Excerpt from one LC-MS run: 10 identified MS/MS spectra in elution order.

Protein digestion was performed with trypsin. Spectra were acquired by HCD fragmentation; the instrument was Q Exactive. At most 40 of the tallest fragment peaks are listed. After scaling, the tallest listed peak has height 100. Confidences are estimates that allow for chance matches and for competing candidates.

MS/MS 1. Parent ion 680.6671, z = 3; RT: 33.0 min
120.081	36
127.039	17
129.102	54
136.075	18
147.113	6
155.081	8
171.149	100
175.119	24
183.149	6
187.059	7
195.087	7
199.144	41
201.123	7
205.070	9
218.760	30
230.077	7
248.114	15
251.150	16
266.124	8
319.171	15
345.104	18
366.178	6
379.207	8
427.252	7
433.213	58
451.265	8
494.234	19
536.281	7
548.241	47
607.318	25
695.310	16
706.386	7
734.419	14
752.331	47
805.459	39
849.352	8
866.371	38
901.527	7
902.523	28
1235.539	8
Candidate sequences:
1) VVIDLHGAPGSQNGFDNSGR [0.99]
Calculated mass: 2038.9821 Da | Intensity explained: 66% | From protein: Probable glucan 1,3-beta-glucosidase A (exgA, Q4WK60) | Measured neutral mass: 2038.979 Da
Identified fragments: {"171.149": "a2", "433.213": "y4", "752.331": "y7", "548.241": "y5", "199.144": "b2", "805.459": "b8", "866.371": "y8", "120.081": "immonium F", "175.119": "y1", "695.310": "y6", "251.150": "internal-LH", "319.171": "y3", "734.419": "b7", "155.081": "internal-PG", "1235.539": "y12", "849.352": "y8-NH3", "379.207": "internal-LHGA", "266.124": "internal-HGA", "427.252": "b4", "230.077": "internal-DN", "195.087": "internal-HG", "366.178": "internal-DLH"}

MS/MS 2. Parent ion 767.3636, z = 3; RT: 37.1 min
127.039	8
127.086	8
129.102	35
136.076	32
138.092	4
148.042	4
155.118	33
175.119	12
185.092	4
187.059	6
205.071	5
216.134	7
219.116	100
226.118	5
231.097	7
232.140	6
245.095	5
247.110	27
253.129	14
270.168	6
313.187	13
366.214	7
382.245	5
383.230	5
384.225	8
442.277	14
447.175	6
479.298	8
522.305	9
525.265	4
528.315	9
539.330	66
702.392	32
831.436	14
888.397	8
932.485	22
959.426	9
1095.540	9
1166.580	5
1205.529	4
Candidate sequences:
1) M[+15.9949]VPSKPM[+15.9949]CVEAYTEYPPLGR [0.90]
Measured neutral mass: 2299.069 Da
Identified fragments: {"219.116": "a2", "539.330": "y5", "136.076": "immonium Y", "702.392": "y6", "247.110": "b2", "932.485": "y8", "831.436": "y7", "442.277": "y4", "313.187": "internal-PSK", "175.119": "y1", "1095.540": "y9", "522.305": "y5-NH3", "216.134": "internal-SK", "231.097": "internal-TE", "232.140": "y2", "270.168": "y5(2+)", "447.175": "internal-PM[+15.9949]CV", "245.095": "internal-PM[+15.9949]", "1166.580": "y10", "185.092": "internal-PS", "1205.529": "b11"}

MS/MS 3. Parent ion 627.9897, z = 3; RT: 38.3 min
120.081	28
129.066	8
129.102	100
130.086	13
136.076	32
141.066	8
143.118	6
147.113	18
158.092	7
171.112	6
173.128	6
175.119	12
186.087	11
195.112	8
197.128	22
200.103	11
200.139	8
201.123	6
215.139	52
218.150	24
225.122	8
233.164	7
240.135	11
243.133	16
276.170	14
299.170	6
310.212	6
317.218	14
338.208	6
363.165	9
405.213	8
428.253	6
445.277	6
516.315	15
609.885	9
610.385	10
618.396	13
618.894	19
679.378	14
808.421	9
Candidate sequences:
1) ELIFKEEGQEYAQVAK [0.99]
Calculated mass: 1880.9520 Da | Intensity explained: 76% | Measured neutral mass: 1880.947 Da
Identified fragments: {"129.102": "y1-H2O", "215.139": "a2", "136.076": "immonium Y", "120.081": "immonium F", "218.150": "y2", "147.113": "y1", "243.133": "b2", "516.315": "y5", "679.378": "y6", "317.218": "y3", "276.170": "internal-FK", "130.086": "y1-NH3", "186.087": "internal-GQ", "200.103": "internal-AQ", "363.165": "internal-YAQ", "808.421": "y7", "405.213": "internal-FKE", "225.122": "b2-H2O", "200.139": "y2-H2O", "158.092": "internal-GQ-CO", "201.123": "y2-NH3", "428.253": "y4-NH3", "299.170": "internal-AQV", "338.208": "b3-H2O", "445.277": "y4", "143.118": "internal-VA-CO", "171.112": "internal-VA"}

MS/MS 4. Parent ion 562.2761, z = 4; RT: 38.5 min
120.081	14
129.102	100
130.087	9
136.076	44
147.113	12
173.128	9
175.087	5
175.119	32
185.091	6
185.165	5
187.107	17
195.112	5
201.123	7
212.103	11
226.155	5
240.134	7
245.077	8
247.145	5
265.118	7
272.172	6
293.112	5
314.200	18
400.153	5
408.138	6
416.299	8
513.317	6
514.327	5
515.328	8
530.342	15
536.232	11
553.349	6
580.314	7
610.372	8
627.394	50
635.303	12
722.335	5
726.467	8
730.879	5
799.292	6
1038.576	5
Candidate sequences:
1) KYEDVSPSTHNM[+15.9949]DVPNIKR [0.90]
Calculated mass: 2245.0797 Da | Intensity explained: 55% | Measured neutral mass: 2245.075 Da
Identified fragments: {"627.394": "y5", "136.076": "immonium Y", "175.119": "y1", "314.200": "y5(2+)", "187.107": "internal-VS", "530.342": "y4", "635.303": "b5", "536.232": "b4", "212.103": "internal-PN", "416.299": "y3", "726.467": "y6", "610.372": "y5-NH3", "245.077": "internal-ED", "265.118": "internal-YE-CO", "513.317": "y4-NH3", "408.138": "internal-YED", "185.091": "internal-SP", "722.335": "b6", "1038.576": "y9-CH4SO", "293.112": "internal-YE"}

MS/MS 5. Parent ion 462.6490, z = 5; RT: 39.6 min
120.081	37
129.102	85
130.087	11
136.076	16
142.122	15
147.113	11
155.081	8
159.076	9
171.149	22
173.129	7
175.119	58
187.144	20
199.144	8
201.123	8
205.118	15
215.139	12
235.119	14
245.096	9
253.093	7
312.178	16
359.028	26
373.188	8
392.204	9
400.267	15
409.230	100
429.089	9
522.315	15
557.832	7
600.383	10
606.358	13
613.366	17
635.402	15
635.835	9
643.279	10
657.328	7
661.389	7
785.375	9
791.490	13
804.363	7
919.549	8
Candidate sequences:
1) ITGGNDKQGFPM[+15.9949]KQGVLLPHR [0.90]
Calculated mass: 2308.2110 Da | Intensity explained: 51% | Measured neutral mass: 2308.209 Da
Identified fragments: {"409.230": "y3", "175.119": "y1", "120.081": "immonium F", "187.144": "a2", "312.178": "y2", "635.402": "y5", "522.315": "y4", "205.118": "y3(2+)", "235.119": "internal-PH", "791.490": "y7", "215.139": "b2", "392.204": "y3-NH3", "245.096": "internal-PM[+15.9949]", "159.076": "internal-TG", "919.549": "y8", "373.188": "internal-PM[+15.9949]K"}

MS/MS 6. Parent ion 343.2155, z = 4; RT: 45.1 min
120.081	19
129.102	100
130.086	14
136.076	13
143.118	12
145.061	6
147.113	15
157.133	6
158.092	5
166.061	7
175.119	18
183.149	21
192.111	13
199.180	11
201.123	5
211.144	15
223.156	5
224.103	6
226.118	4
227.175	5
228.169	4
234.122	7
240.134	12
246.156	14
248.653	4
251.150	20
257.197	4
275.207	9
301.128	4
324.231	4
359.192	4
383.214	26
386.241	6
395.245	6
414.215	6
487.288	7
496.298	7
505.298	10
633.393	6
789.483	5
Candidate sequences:
1) GSPLLIGVKTEKK [0.99]
Calculated mass: 1368.8341 Da | Intensity explained: 42% | Measured neutral mass: 1368.833 Da
Identified fragments: {"129.102": "y1-H2O", "147.113": "y1", "130.086": "y1-NH3", "505.298": "y4", "275.207": "y2", "487.288": "y4-H2O", "145.061": "b2", "633.393": "y5", "386.241": "y3-H2O", "395.245": "y7(2+)", "224.103": "b3-H2O", "789.483": "y7", "257.197": "y2-H2O"}

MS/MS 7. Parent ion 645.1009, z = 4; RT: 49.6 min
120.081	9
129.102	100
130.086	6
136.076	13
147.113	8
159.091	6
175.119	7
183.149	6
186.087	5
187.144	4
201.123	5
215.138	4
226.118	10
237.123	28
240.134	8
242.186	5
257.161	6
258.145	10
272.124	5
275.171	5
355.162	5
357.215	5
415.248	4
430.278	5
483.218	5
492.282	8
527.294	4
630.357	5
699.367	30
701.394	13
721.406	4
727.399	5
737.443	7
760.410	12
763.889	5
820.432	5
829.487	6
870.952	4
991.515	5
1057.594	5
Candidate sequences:
1) IKPQEQLTLEPYERDHAVVVGR [0.90]
Calculated mass: 2576.3711 Da | Intensity explained: 25% | Measured neutral mass: 2576.374 Da
Identified fragments: {"699.367": "y12(2+)", "136.076": "immonium Y", "175.119": "y1", "737.443": "y7", "820.432": "y14(2+)", "483.218": "internal-PQEQ", "763.889": "y13(2+)", "630.357": "b11-H2O(2+)", "430.278": "y4", "355.162": "internal-PQE", "242.186": "b2", "870.952": "y15(2+)"}
Likely co-fragmented peptide: TYKVGDIVDIKANAAVQK (3+, m/z 645.03): y1 147.113, y2 275.171, b4 492.282, y7 701.394, y8 829.487, b9 991.515, y10 1057.594

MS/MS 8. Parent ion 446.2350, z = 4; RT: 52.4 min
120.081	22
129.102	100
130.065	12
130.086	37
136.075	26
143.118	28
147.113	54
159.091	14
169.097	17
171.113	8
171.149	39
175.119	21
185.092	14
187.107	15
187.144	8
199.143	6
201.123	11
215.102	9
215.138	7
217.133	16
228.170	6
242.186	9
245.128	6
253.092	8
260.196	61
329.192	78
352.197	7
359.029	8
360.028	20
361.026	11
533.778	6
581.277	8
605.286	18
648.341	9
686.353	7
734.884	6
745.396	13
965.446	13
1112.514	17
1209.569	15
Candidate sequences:
1) VVDPFTRKDWYDIK [0.90]
Calculated mass: 1780.9148 Da | Intensity explained: 50% | Measured neutral mass: 1780.911 Da
Identified fragments: {"129.102": "y1-H2O", "260.196": "y2", "147.113": "y1", "171.149": "a2", "130.086": "y1-NH3", "136.075": "immonium Y", "120.081": "immonium F", "159.091": "immonium W", "745.396": "internal-PFTRKD", "242.186": "y2-H2O", "686.353": "y10(2+)", "199.143": "b2", "734.884": "y11(2+)"}

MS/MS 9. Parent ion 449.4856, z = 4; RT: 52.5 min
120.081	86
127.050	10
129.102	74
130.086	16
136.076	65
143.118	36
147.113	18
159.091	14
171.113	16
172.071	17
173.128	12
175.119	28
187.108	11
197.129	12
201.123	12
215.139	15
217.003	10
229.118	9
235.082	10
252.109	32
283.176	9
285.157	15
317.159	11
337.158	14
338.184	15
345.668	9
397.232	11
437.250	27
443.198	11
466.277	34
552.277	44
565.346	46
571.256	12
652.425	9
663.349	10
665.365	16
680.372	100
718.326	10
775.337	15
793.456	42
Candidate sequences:
1) GGGDRQFNGLIDVYRK [0.99]
Calculated mass: 1793.9173 Da | Intensity explained: 67% | Measured neutral mass: 1793.913 Da
Identified fragments: {"680.372": "y5", "120.081": "immonium F", "129.102": "y1-H2O", "136.076": "immonium Y", "565.346": "y4", "793.456": "y6", "143.118": "internal-GL-CO", "466.277": "y3", "147.113": "y1", "172.071": "b3", "130.086": "y1-NH3", "171.113": "internal-GL", "285.157": "internal-NGL", "571.256": "b6", "201.123": "internal-ID-CO", "397.232": "y6(2+)", "443.198": "b5", "718.326": "b7", "663.349": "y5-NH3", "229.118": "internal-ID", "283.176": "y4(2+)"}

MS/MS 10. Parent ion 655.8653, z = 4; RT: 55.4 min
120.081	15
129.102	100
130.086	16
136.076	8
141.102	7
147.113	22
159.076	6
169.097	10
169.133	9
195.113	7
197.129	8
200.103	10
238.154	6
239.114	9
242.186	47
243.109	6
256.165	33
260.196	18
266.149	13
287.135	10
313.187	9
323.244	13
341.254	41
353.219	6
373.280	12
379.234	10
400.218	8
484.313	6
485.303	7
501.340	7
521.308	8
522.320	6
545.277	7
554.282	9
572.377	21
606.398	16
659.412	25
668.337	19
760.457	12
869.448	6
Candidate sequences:
1) LKVPPAINQFTHTLDANTSAQLLK [0.90]
Calculated mass: 2619.4384 Da | Intensity explained: 81% | Measured neutral mass: 2619.432 Da
Identified fragments: {"129.102": "y1-H2O", "242.186": "b2", "341.254": "b3", "659.412": "y6", "147.113": "y1", "572.377": "y5", "260.196": "y2", "606.398": "b6", "130.086": "y1-NH3", "120.081": "immonium F", "266.149": "internal-PPA", "323.244": "b3-H2O", "760.457": "y7", "373.280": "y3", "169.097": "internal-PA", "287.135": "internal-ANT", "200.103": "internal-AQ", "379.234": "internal-PPAI", "313.187": "internal-AQL", "239.114": "internal-TH", "169.133": "internal-VP-CO", "197.129": "internal-VP", "400.218": "internal-SAQL", "195.113": "internal-PP", "501.340": "y4", "141.102": "internal-PA-CO", "159.076": "internal-SA", "484.313": "y4-NH3", "243.109": "internal-NQ"}